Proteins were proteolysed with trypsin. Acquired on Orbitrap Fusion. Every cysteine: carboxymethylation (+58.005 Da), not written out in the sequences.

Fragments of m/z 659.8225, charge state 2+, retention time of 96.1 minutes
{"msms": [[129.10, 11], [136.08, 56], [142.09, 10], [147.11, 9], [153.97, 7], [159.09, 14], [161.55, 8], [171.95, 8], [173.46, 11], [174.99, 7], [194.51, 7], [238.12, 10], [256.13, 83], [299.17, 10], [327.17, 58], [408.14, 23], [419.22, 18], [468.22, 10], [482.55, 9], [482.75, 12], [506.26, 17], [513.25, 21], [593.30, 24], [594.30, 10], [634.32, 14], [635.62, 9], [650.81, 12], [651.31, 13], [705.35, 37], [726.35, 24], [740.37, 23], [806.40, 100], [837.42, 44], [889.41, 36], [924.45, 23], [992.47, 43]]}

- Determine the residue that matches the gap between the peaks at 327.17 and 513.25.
  Delta = 186.08; match: tryptophan (W) (residue mass 186.08).

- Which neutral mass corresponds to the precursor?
  1317.630 Da, the result of (m/z minus 1.00728) times 2.

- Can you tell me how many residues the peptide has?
  The peptide is 12 residues long.

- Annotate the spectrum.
  147.11 -> y1; 419.22 -> y4; 506.26 -> y5; 634.32 -> y6; 705.35 -> y7; 806.40 -> y8; 992.47 -> y9; 142.09 -> b1; 256.13 -> b2; 327.17 -> b3; 513.25 -> b4; 129.10 -> y1-H2O; 238.12 -> b2-H2O; 299.17 -> a3; 651.31 -> p-NH3^2; 159.09 -> Imm-W

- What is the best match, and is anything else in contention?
  - (fo)-INAWTAQSNSAK (90%)

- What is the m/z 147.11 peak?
  The ion y1 accounts for m/z 147.11: the last residue (K), charge 1+.

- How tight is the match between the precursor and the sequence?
  Calc. m/z 659.8229, error -0.7 ppm.